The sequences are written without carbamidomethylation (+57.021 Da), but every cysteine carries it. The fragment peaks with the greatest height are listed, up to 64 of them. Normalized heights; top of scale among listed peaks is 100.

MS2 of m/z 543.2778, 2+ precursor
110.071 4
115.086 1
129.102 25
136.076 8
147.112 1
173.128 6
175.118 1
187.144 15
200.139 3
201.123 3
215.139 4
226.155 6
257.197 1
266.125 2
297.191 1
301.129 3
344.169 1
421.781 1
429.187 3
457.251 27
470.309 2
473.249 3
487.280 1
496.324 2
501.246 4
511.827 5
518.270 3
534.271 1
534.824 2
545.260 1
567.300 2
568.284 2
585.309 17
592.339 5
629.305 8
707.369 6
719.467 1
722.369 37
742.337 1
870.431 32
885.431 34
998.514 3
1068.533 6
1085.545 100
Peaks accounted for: imm H at 110.071 | imm Y at 136.076 | a2 at 173.128 | y1 at 175.118 | b2 at 201.123 | int YHQ at 429.187 | y4 at 457.251 | a4 at 473.249 | b4 at 501.246 | precursor-H2O^2 at 534.271 | y5-NH3 at 568.284 | y5 at 585.309 | b5 at 629.305 | y6 at 722.369 | y7 at 885.431 | y8 at 998.514 | precursor at 1085.545
Candidate: SLYHQPANR [confident]
Modifications: none | Molecular formula: C47H72N16O14 | Monoisotopic mass: 1084.5414 Da | Precursor error: -0.3 ppm | Share of listed intensity explained: 66% | Backbone bonds with an ion: 6 of 8 | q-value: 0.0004 | Organism: Homo sapiens | Precursor neutral mass: 1084.541 Da | Order taken from the database: P6-N8

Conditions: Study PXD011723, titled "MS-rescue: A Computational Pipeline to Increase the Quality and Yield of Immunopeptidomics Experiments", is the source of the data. Material from Homo sapiens was analysed. Protease treatment was omitted before the peptides were measured. The instrument in this experiment was Orbitrap Fusion Lumos.